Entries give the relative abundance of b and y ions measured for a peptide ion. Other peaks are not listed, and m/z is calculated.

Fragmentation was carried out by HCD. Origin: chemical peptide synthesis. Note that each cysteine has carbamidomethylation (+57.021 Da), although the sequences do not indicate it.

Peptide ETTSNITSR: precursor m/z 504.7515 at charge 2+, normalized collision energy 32
(175.119 15%) y1
(231.098 11%) b2
(262.151 24%) y2
(332.145 1%) b3
(363.199 100%) y3
(476.283 61%) y4
(590.326 73%) y5
(677.358 83%) y6
(778.405 97%) y7
(879.453 7%) y8

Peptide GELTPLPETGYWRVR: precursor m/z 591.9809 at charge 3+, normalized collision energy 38
(175.119 12%) y1
(187.071 29%) b2
(274.187 3%) y2
(300.155 10%) b3
(401.203 7%) b4
(469.254 16%) y7(2+)
(533.775 3%) y8(2+)
(582.301 100%) y9(2+)
(616.368 1%) y4
(638.844 16%) y10(2+)
(687.370 57%) y11(2+)
(737.894 11%) y12(2+)
(794.436 5%) y13(2+)
(836.453 3%) y6
(937.500 5%) y7
(938.483 2%) b9
(1066.543 2%) y8
(1163.596 13%) y9

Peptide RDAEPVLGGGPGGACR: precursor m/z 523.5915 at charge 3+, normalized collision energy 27
(175.119 3%) y1
(285.138 10%) b5(2+)
(309.145 68%) y6(2+)
(334.672 6%) b6(2+)
(335.150 2%) y2
(337.656 22%) y7(2+)
(343.172 2%) b3
(366.166 7%) y8(2+)
(391.214 9%) b7(2+)
(394.677 10%) y9(2+)
(406.187 4%) y3
(419.725 11%) b8(2+)
(448.235 7%) b9(2+)
(451.219 17%) y10(2+)
(463.208 11%) y4
(472.215 26%) b4
(476.746 3%) b10(2+)
(520.230 21%) y5
(553.783 1%) b12(2+)
(569.268 11%) b5
(617.282 42%) y6
(668.336 100%) b6
(674.304 11%) y7
(731.325 19%) y8
(781.420 21%) b7
(788.347 58%) y9
(838.442 9%) b8
(895.463 7%) b9
(901.431 13%) y10
(952.485 16%) b10

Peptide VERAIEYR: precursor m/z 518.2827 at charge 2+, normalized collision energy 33
(175.119 23%) y1
(338.182 100%) y2
(385.219 12%) b3
(404.227 24%) y6(2+)
(468.749 8%) y7(2+)
(569.341 8%) b5
(651.346 28%) y5
(698.383 89%) b6
(861.446 16%) b7

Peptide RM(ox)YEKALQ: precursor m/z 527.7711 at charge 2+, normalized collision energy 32
(147.076 100%) y1
(260.160 41%) y2
(331.198 3%) y3
(398.195 28%) b6(2+)
(449.721 5%) y7(2+)
(454.737 36%) b7(2+)
(459.293 5%) y4
(467.207 4%) b3
(596.250 20%) b4
(724.345 22%) b5
(795.382 40%) b6
(908.466 36%) b7

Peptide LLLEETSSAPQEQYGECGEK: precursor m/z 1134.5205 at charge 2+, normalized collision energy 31
(227.175 38%) b2
(276.155 2%) y2
(333.177 8%) y3
(340.259 10%) b3
(469.302 9%) b4
(493.208 19%) y4
(598.345 5%) b5
(622.250 7%) y5
(662.777 5%) y11(2+)
(679.272 34%) y6
(698.296 1%) y12(2+)
(699.392 3%) b6
(786.424 2%) b7
(842.335 23%) y7
(873.456 1%) b8
(944.494 2%) b9
(970.393 10%) y8
(1099.436 11%) y9
(1227.495 3%) y10
(1324.547 100%) y11
(1395.584 18%) y12
(1482.617 14%) y13
(1569.649 12%) y14
(1670.696 9%) y15
(1799.739 3%) y16
(1928.781 2%) y17

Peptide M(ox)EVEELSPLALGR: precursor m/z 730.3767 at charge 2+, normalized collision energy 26
(175.119 3%) y1
(232.140 28%) y2
(277.085 61%) b2
(345.224 18%) y3
(376.154 91%) b3
(416.262 12%) y4
(505.196 24%) b4
(529.346 2%) y5
(592.338 2%) y11(2+)
(626.398 74%) y6
(634.239 27%) b5
(713.430 100%) y7
(747.323 22%) b6
(826.515 50%) y8
(834.355 16%) b7
(955.557 45%) y9
(1044.492 3%) b9
(1084.600 88%) y10
(1115.529 6%) b10
(1183.668 37%) y11
(1228.613 5%) b11
(1312.711 3%) y12

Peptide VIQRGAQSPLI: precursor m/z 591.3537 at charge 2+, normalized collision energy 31
(132.102 13%) y1
(213.160 9%) b2
(245.186 9%) y2
(313.193 1%) b6(2+)
(342.239 45%) y3
(377.222 4%) b7(2+)
(420.738 22%) b8(2+)
(421.248 7%) y8(2+)
(429.271 15%) y4
(469.264 41%) b9(2+)
(497.319 4%) b4
(525.806 9%) b10(2+)
(554.341 2%) b5
(625.378 9%) b6
(753.437 36%) b7
(840.469 100%) b8
(841.489 32%) y8
(969.548 15%) y9
(1050.605 25%) b10